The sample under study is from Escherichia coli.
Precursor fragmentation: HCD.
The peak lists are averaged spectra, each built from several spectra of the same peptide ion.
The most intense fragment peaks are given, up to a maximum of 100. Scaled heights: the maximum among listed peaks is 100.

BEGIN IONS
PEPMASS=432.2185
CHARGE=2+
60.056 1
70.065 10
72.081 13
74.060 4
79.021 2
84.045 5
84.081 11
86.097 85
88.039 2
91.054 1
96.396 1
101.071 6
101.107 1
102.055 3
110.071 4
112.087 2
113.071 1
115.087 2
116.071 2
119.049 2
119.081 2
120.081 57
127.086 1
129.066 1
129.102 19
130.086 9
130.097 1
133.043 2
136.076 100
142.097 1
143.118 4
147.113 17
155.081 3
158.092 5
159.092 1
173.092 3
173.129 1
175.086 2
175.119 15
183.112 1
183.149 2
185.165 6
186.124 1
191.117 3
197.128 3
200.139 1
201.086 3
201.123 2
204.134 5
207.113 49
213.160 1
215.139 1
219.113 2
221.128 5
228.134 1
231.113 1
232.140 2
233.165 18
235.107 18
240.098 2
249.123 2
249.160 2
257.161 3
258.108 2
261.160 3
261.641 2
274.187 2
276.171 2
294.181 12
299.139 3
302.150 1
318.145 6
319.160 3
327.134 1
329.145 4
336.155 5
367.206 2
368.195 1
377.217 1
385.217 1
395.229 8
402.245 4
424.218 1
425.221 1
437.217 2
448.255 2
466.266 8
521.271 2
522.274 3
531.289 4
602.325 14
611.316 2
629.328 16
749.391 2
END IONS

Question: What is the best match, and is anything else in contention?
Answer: AYYATFK
Confidence: 99%

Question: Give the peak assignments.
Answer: Y immonium 136.08 | F immonium 120.08 | a(2)+ 207.11 | y(1)-H2O+ 129.10 | b(2)+ 235.11 | y(1)+ 147.11 | y(5)+ 629.33 | y(2)+ 294.18 | K-NH3 immonium 84.08 | y(1)-NH3+ 130.09 | y(3)+ 395.23 | y(4)+ 466.27 | int(YAT-H2O) 318.15 | int(TF-CO) 221.13 | int(YAT) 336.16 | T immonium 74.06 | int(AT) 173.09 | int(YY-CO) 299.14 | int(AT-H2O) 155.08 | y(2)-H2O+ 276.17 | y(4)-H2O+ 448.26 | y(5)-H2O+ 611.32 | int(TF) 249.12 | int(YY) 327.13 | K immonium 101.11 | y(3)-H2O+ 377.22 | int(TF-H2O) 231.11

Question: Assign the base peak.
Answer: m/z: 136.076 | Ion: Y immonium | Description: the immonium ion of tyrosine

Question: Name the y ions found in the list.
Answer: y1, y2, y3, y4 and y5.

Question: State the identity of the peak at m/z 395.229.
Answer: That peak, m/z 395.229, is y(3)+: the last 3 residues (TFK), charge 1+.

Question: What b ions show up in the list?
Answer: b2.